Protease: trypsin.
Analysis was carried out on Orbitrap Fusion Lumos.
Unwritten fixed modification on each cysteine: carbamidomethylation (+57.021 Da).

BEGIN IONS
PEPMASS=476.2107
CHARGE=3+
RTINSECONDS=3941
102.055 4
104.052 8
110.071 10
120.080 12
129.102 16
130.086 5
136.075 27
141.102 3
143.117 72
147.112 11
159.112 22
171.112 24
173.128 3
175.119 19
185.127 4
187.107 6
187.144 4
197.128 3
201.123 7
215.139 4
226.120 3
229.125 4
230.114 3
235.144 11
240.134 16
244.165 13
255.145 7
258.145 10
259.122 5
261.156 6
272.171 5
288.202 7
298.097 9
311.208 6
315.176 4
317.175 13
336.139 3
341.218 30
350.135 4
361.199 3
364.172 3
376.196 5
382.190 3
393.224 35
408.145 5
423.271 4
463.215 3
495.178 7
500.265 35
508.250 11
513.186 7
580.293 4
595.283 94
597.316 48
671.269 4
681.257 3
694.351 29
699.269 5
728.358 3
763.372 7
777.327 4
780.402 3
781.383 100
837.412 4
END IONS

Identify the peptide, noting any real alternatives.
HCQSWMPPMPR [99%]

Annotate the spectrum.
* 175.119 = y1 +R
* 272.171 = y2 +P
* 500.265 = y4 +PM
* 597.316 = y5 +P
* 728.358 = y6 +M
* 298.097 = b2 +HC
* 513.186 = b4 +QS
* 699.269 = b5 +W
* 350.135 = b5++
* 255.145 = y2-NH3
* 580.293 = y5-NH3
* 408.145 = b3-H2O
* 495.178 = b4-H2O
* 681.257 = b5-H2O
* 671.269 = a5
* 104.052 = imm. M
* 110.071 = imm. H

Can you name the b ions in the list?
b2, b4 and b5.

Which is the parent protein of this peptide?
Uncharacterized protein (g.23088, A0A1B6FCN3, Cuerna arida), residues 77 to 87 (other genes whose proteins hold it: 1).